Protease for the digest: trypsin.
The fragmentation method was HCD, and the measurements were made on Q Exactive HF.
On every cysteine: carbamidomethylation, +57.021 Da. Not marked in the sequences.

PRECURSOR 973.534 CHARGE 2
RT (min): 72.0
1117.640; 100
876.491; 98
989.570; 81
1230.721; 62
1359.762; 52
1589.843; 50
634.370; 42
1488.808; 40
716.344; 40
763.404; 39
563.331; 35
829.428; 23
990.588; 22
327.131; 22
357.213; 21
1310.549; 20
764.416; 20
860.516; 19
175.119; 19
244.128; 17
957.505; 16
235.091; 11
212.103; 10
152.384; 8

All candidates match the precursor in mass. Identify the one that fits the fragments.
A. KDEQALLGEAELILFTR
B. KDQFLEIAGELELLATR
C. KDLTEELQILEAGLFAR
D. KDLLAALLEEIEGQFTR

KDLTEELQILEAGLFAR, candidate C.

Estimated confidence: 0.99
Assigned peaks: 175.119 = y1 | 244.128 = b2 | 357.213 = b3 | 563.331 = y5 | 634.370 = y6 | 716.344 = b6 | 763.404 = y7 | 829.428 = b7 | 876.491 = y8 | 957.505 = b8 | 989.570 = y9 | 1117.640 = y10 | 1230.721 = y11 | 1359.762 = y12 | 1488.808 = y13 | 1589.843 = y14